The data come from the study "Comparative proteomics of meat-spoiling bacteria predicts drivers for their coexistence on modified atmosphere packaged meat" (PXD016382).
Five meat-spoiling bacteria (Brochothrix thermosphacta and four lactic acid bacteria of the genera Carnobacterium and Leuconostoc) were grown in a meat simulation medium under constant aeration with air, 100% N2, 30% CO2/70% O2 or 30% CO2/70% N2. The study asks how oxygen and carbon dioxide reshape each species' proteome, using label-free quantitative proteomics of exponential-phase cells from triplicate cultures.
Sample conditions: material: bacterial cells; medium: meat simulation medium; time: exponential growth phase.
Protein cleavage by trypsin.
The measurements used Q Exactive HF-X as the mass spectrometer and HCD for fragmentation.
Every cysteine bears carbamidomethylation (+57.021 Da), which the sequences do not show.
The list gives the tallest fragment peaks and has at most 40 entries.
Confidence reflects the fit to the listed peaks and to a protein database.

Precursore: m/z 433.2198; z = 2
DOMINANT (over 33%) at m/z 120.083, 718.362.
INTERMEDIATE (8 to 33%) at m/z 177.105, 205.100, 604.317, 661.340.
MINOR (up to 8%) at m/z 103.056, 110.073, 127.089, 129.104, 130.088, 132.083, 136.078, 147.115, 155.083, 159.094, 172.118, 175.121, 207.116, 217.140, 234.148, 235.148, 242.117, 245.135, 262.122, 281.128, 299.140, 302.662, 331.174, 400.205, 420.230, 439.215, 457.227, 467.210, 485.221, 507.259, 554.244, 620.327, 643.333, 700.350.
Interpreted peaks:
147.12 y1 +K
234.15 y2 +S
420.23 y3 +W
507.26 y4 +S
604.32 y5 +P
302.66 y5(2+)
661.34 y6 +G
331.17 y6(2+)
718.36 y7 +G
205.10 b2 +FG
262.12 b3 +G
129.10 y1-H2O
130.09 y1-NH3
643.33 y6-H2O
700.35 y7-H2O
177.11 a2
127.09 internal-GP-CO
155.08 internal-GP
242.12 internal-GPS
299.14 internal-GGPS
120.08 imm(F)
159.09 imm(W)
Best hit: FGGPSWSK 99%
Mods: none
Chemical formula: C41H56N10O11
Theoretical neutral mass: 864.4130 Da
Error: +13.9 ppm
Bond coverage: 7 of 7
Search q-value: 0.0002
Protein: Alpha,alpha-phosphotrehalase (treC, A0AAW9K4P6)